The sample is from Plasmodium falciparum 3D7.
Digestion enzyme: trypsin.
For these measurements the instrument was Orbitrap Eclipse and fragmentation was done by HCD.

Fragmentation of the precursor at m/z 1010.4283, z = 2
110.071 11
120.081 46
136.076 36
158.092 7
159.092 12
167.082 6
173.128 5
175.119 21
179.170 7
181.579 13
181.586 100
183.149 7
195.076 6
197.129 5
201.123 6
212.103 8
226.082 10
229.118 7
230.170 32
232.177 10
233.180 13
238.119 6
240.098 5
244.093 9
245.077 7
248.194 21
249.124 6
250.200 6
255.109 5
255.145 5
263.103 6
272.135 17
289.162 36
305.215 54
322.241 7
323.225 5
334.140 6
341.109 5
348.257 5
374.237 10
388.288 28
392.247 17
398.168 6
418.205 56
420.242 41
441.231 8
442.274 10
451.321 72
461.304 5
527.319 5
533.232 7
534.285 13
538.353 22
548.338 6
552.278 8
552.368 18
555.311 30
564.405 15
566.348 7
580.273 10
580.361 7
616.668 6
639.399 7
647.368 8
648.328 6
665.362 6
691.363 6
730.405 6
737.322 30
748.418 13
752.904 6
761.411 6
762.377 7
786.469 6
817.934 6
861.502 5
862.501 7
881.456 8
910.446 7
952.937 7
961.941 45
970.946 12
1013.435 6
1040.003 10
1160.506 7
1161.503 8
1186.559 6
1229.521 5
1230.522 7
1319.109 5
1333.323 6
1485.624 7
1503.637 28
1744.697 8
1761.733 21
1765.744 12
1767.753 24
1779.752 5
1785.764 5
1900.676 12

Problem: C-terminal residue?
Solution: Arginine, i.e. R.

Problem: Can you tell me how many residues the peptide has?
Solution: 13 amino acid residues.

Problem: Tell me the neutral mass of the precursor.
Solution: The neutral mass is 2018.842 Da, from (m/z − 1.00728) × 2.

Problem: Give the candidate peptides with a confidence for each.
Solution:
#1 [TMTpro]-DC[Carbamidomethyl]IS[Phospho]FFEGFDENR (99%)

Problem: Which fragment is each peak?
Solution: [(120.081, "Imm-F"), (158.092, "y1-NH3"), (175.119, "y1"), (272.135, "y2-NH3"), (289.162, "y2"), (305.215, "tag ion"), (334.140, "int. FEG"), (392.247, "a1"), (418.205, "y3"), (420.242, "b1"), (533.232, "y4"), (552.278, "a2"), (580.273, "b2"), (665.362, "a3"), (737.322, "y6"), (762.377, "b4-H3PO4"), (1013.435, "y8"), (1160.506, "y9"), (1161.503, "y9 iso1"), (1229.521, "y10-H3PO4"), (1230.522, "y10-H3PO4 iso1")]

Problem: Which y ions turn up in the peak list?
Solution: y1, y2, y3, y4, y6, y8 and y9.

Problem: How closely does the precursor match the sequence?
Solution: The calculated m/z equals 1010.4276; accordingly, the error equals +0.7 ppm.

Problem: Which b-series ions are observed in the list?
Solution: b1 and b2.

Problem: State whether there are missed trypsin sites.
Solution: Missed cleavages: none.